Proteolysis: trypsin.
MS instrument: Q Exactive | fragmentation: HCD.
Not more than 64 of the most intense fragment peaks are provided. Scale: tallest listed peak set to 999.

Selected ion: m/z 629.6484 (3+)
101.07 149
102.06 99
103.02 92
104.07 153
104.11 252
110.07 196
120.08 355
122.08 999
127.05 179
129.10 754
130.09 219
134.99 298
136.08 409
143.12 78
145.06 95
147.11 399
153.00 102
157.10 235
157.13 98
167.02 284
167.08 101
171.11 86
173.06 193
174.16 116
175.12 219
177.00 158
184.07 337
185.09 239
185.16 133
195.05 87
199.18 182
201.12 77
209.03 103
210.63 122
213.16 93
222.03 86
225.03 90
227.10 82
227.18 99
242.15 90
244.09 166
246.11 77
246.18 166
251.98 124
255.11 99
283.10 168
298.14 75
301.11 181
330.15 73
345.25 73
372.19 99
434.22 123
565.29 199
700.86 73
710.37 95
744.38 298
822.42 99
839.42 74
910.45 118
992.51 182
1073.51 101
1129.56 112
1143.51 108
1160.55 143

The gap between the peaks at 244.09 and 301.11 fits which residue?
Difference 57.02, in line with glycine (G) (residue mass 57.02).

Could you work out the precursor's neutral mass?
It comes to 1885.923 Da, via (m/z − 1.00728) × 3.

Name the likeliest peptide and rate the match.
GDAGVSGTLHFEQAGDVVK (very strong)

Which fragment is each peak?
- 147.11: y_1
- 246.18: y_2
- 345.25: y_3
- 992.51: y_9
- 1129.56: y_10
- 565.29: y_10^2
- 700.86: y_13^2
- 744.38: y_14^2
- 822.42: y_16^2
- 173.06: b_2
- 244.09: b_3
- 301.11: b_4
- 129.10: y_1-18
- 130.09: y_1-17
- 283.10: b_4-18
- 145.06: a_2
- 246.11: internal-SGT
- 101.07: imm Q
- 102.06: imm E
- 110.07: imm H
- 120.08: imm F
Probably co-isolated: PSYAEYLSAEK, 2+, precursor 629.30. Ions: b_2 185.09, y_4 434.22, y_6 710.37, y_7 839.42, y_8 910.45, y_9 1073.51, y_10 1160.55